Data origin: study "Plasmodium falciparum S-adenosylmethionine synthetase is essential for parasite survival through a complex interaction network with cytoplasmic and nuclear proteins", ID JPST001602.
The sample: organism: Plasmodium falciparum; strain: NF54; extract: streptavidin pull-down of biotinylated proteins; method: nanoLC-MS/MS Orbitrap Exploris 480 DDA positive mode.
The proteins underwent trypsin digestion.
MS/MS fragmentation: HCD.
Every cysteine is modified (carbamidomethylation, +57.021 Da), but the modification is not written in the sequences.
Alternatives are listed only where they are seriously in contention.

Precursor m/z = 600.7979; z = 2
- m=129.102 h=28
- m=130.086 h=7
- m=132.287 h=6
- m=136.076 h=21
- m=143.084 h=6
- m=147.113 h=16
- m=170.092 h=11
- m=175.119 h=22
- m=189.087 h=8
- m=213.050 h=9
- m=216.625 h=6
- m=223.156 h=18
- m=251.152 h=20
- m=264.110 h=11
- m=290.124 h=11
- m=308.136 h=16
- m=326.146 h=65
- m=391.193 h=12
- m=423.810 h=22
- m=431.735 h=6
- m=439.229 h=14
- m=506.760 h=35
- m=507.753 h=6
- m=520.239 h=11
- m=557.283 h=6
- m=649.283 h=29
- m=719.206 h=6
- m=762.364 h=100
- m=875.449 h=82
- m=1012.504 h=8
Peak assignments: y6 (762.364), y7 (875.449), b3 (326.146), y8^2 (506.760), y5 (649.283), y1 (175.119), HI internal (251.152), HI-28 internal (223.156), b3-18 (308.136), b4 (439.229), y3 (391.193), y4 (520.239), y8 (1012.504), b2 (189.087), y9^2 (557.283)
Peptide call: STHILEESER, near certain
Modifications: none | Formula: C49H81N15O20 | Theoretical neutral mass: 1199.5782 Da | Error: +2.5 ppm | Intensity explained: 72% | Backbone bonds with an ion: 8 of 9 | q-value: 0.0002 | Measured neutral mass: 1199.581 Da | Termini: one end was not made by the enzyme